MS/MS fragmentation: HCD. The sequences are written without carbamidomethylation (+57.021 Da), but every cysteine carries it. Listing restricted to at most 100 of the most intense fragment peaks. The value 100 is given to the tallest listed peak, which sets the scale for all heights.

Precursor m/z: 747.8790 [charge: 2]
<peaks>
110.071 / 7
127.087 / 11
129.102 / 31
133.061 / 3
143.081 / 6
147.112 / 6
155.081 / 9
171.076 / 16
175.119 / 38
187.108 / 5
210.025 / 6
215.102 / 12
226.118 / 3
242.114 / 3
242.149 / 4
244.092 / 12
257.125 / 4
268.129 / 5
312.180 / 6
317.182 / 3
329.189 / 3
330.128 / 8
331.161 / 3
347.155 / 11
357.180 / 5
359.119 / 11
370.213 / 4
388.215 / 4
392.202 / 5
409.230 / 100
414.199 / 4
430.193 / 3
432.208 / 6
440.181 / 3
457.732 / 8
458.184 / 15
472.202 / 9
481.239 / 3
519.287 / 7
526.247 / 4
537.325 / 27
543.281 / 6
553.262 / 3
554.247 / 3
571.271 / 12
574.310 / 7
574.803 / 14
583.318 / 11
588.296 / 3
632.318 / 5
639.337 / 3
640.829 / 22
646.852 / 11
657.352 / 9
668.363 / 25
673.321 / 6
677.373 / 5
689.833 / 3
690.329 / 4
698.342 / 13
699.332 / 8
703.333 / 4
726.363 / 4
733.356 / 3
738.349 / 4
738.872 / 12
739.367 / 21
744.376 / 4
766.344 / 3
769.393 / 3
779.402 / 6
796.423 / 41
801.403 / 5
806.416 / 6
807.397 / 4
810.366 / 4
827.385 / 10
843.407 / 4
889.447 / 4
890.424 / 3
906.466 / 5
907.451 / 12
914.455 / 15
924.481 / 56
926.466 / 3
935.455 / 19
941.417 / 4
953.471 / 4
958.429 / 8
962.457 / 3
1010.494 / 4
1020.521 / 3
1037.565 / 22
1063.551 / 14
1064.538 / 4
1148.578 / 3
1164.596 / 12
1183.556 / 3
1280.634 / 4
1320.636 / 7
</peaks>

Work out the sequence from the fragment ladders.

The precursor m/z of 747.8790 at charge 2+ translates to a neutral mass of 1493.743 Da.

y ladder (C-terminus first), start = water + proton (19.018):
y1 175.119: +156.101 = R
y2 312.180: +137.061 = H
y3 409.230: +97.050 = P
y4 537.325: +128.095 = K
y5 668.363: +131.038 = M
y6 796.423: +128.060 = Q
y7 924.481: +128.058 = Q
y8 1037.565: +113.084 = L/I
From the last y ion to the intact peptide (MH+): 457.19 = a gap that this step does not resolve

From a start of one proton (1.007), the b ions read from the N-terminal end:
b2 215.102: +214.095 = possibly D + V (order not shown)
b3 330.128: +115.026 = D
b4 458.184: +128.056 = Q
b5 571.271: +113.087 = L/I
b6 699.332: +128.061 = Q
b7 827.385: +128.053 = Q
b8 958.429: +131.044 = M
b? 1320.636: +362.207 = a gap that this step does not resolve
The gap from the last b ion to the whole peptide (MH+, less water) is 156.10, which corresponds to R

That gives (214.095 Da)DQLQQMKPHR; these steps do not settle the rest. Read L as L or I.

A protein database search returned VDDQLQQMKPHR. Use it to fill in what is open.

- VD: calculated 214.095, observed 214.095
The peptide's calculated mass is 1493.741 Da.

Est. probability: 99%
Ion assignments: imm H = 110.071; y1+ = 175.119; a2+ = 187.108; b2+ = 215.102; int. QL = 242.149; int. DQ = 244.092; int. QQ = 257.125; y2+ = 312.180; b3+ = 330.128; int. DDQ = 359.119; y3-NH3+ = 392.202; y3+ = 409.230; a4+ = 430.193; b4-H2O+ = 440.181; b4+ = 458.184; int. DDQL = 472.202; y8++ = 519.287; y4+ = 537.325; b5-H2O+ = 553.262; b5-NH3+ = 554.247; b5+ = 571.271; y9-NH3++ = 574.803; y9++ = 583.318; y10-NH3++ = 632.318; y10++ = 640.829; y5+ = 668.363; y11-NH3++ = 689.833; y11-NH3++ isotope = 690.329; y11++ = 698.342; b6+ = 699.332; precursor-H2O++ = 738.872; precursor-NH3++ = 739.367; y6-NH3+ = 779.402; y6+ = 796.423; b7-NH3+ = 810.366; b7+ = 827.385; y7-NH3+ = 907.451; y7+ = 924.481; b8+ = 958.429; y8+ = 1037.565; b11+ = 1320.636